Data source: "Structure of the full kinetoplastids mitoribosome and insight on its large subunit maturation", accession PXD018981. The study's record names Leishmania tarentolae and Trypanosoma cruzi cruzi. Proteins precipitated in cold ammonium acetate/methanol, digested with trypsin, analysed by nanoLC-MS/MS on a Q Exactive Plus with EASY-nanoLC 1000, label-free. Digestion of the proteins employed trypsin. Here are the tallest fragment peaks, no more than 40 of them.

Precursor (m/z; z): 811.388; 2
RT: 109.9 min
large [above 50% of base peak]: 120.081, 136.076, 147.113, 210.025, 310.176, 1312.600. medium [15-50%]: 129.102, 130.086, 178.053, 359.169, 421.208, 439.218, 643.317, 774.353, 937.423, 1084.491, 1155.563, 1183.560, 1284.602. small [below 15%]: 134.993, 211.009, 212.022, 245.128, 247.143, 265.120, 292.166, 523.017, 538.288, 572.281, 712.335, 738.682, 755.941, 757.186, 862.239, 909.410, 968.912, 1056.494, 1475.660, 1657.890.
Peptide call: RSDNVAMYFVEYK
ID confidence: 99%
Other contenders: n/a
Modified residues: none; Monoisotopic mass: 1620.7606 Da; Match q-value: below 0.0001; Source protein: 50s ribosomal protein L17, putative (LtaPh_1601600, A0A640KIQ7); Position in protein: 235-247; Observed mass: 1620.761 Da; Residues whose order the peaks leave open: R1-D3, N4-V5
Peaks accounted for: 120.08 immonium F | 129.10 y1-H2O+ | 130.09 y1-NH3+ | 136.08 immonium Y | 147.11 y1+ | 247.14 internal FV | 292.17 y2-H2O+ | 310.18 y2+ | 359.17 b3+ | 421.21 y3-H2O+ | 439.22 y3+ | 538.29 y4+ | 572.28 b5+ | 643.32 b6+ | 774.35 b7+ | 937.42 b8+ | 1056.49 a9+ | 1084.49 b9+ | 1155.56 a10+ | 1183.56 b10+ | 1284.60 a11+ | 1312.60 b11+ | 1475.66 b12+